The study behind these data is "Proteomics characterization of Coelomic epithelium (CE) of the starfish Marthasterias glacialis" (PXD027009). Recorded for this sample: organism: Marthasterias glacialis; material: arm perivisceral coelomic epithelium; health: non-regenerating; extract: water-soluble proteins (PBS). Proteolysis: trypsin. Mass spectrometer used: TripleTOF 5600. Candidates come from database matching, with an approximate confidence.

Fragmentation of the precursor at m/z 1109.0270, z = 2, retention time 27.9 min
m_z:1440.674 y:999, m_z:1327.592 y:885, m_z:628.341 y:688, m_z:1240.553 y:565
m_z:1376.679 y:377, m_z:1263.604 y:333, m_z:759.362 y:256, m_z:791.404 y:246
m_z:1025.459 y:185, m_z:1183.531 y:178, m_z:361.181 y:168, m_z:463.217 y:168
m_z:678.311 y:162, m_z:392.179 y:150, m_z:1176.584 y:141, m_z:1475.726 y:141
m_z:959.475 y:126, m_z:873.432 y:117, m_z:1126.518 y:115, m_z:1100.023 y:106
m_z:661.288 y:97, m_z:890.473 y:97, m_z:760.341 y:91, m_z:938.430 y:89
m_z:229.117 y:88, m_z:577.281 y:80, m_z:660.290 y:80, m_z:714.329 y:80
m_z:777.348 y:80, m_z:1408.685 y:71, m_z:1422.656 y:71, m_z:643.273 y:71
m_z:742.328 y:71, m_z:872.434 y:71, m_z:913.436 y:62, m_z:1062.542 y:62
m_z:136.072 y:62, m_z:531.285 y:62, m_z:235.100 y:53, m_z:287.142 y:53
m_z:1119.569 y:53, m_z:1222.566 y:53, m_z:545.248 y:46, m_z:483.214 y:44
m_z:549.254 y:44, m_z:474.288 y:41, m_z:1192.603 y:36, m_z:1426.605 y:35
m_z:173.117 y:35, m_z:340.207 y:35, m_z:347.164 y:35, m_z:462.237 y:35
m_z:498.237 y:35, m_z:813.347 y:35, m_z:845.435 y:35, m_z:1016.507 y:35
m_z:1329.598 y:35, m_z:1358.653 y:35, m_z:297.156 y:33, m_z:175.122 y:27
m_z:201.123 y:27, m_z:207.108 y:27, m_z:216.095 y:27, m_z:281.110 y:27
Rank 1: DLYANTVLSGGTSM[+15.9949]YPGIADR
Reliability: 0.95
Other candidates: DLYANTVLSGGSTM[+15.9949]YPGIADR, 0.05
Modified residues: oxidation on M14
Elemental formula: C95H149N25O34S
Theoretical neutral mass: 2216.0419 Da
Intensity explained: 76%
Cleavages seen: 16 of 20
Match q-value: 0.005
Residues whose order the peaks leave open: D1-L2, N5-T6, G17-I18, A19-D20
Peak assignments for the leading candidate:
m_z:1440.674 y:999 label:y14, m_z:1327.592 y:885 label:y13, m_z:628.341 y:688 label:y6, m_z:1240.553 y:565 label:y12
m_z:1376.679 y:377 label:y14-CH4SO, m_z:1263.604 y:333 label:?, m_z:759.362 y:256 label:b7-H2O, m_z:791.404 y:246 label:y7
m_z:1025.459 y:185 label:y9, m_z:1183.531 y:178 label:y11, m_z:361.181 y:168 label:y3, m_z:463.217 y:168 label:b4
m_z:678.311 y:162 label:b6, m_z:392.179 y:150 label:b3, m_z:1176.584 y:141 label:?, m_z:1475.726 y:141 label:?
m_z:959.475 y:126 label:b9-H2O, m_z:873.432 y:117 label:b8-NH3, m_z:1126.518 y:115 label:y10, m_z:1100.023 y:106 label:precursor-H2O^2+
m_z:661.288 y:97 label:b6-NH3, m_z:890.473 y:97 label:b8, m_z:760.341 y:91 label:b7-NH3, m_z:938.430 y:89 label:y8
m_z:229.117 y:88 label:b2, m_z:577.281 y:80 label:?, m_z:660.290 y:80 label:b6-H2O, m_z:714.329 y:80 label:?
m_z:777.348 y:80 label:?, m_z:1408.685 y:71 label:?, m_z:1422.656 y:71 label:y14-H2O, m_z:643.273 y:71 label:?
m_z:742.328 y:71 label:?, m_z:872.434 y:71 label:b8-H2O, m_z:913.436 y:62 label:y18^2+, m_z:1062.542 y:62 label:?
m_z:136.072 y:62 label:?, m_z:531.285 y:62 label:y5, m_z:235.100 y:53 label:?, m_z:287.142 y:53 label:?
m_z:1119.569 y:53 label:?, m_z:1222.566 y:53 label:y12-H2O, m_z:545.248 y:46 label:?, m_z:483.214 y:44 label:?
m_z:549.254 y:44 label:?, m_z:474.288 y:41 label:?, m_z:1192.603 y:36 label:b12, m_z:1426.605 y:35 label:?
m_z:173.117 y:35 label:?, m_z:340.207 y:35 label:?, m_z:347.164 y:35 label:?, m_z:462.237 y:35 label:?
m_z:498.237 y:35 label:?, m_z:813.347 y:35 label:?, m_z:845.435 y:35 label:?, m_z:1016.507 y:35 label:b10-H2O
m_z:1329.598 y:35 label:?, m_z:1358.653 y:35 label:?, m_z:297.156 y:33 label:?, m_z:175.122 y:27 label:y1
m_z:201.123 y:27 label:a2, m_z:207.108 y:27 label:?, m_z:216.095 y:27 label:?, m_z:281.110 y:27 label:?